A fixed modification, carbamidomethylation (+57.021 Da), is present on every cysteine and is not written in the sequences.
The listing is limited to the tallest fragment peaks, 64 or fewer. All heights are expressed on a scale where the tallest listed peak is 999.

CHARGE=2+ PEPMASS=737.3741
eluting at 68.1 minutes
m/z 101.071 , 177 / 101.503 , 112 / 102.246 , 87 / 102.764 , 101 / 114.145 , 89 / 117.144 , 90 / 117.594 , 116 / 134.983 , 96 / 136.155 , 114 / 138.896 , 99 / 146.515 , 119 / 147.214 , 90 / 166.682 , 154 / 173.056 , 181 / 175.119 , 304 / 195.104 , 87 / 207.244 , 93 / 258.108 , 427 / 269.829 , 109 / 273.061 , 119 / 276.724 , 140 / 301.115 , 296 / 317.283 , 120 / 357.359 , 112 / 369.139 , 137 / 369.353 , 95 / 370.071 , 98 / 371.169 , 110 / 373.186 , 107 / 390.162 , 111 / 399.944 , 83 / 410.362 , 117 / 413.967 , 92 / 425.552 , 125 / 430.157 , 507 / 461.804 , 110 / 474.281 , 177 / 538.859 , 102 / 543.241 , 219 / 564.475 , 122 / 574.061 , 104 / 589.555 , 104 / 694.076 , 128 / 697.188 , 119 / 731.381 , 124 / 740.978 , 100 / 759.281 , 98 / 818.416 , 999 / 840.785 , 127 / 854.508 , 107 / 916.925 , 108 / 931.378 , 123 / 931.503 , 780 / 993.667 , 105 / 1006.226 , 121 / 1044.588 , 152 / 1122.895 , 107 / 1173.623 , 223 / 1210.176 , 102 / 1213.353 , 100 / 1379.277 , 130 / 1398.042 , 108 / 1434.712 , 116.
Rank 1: (carb)-EQELLSQELWR
Confidence: 99%
Alternatives: none
PTMs: carbamylation on the N-terminus
Formula: C64H100N18O22
Calculated monoisotopic mass: 1472.7260 Da
Precursor error: +5.2 ppm
Matched intensity: 41%
Bond coverage: 8 of 10
Source protein: Hydroxyproline dehydrogenase (PRODH2, Q9UF12)
Taxon: Homo sapiens
Observed mass: 1472.734 Da
Order taken from the database: Q7-E8, L9-W10
Annotated peaks:
m/z 101.071: immonium Q
m/z 173.056: b1
m/z 175.119: y1
m/z 301.115: b2
m/z 430.157: b3
m/z 474.281: y3
m/z 543.241: b4
m/z 731.381: y5
m/z 818.416: y6
m/z 931.503: y7
m/z 1044.588: y8
m/z 1173.623: y9

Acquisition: Species sampled: Homo sapiens. Sample conditions: clinical group: histologically normal; time: adult; material: kidney; extract: basic reversed-phase peptide fractionation; method: basic reversed-phase fractionation, LTQ Orbitrap Velos; fraction: 06. Proteolytic enzyme: trypsin. Fragmentation | HCD.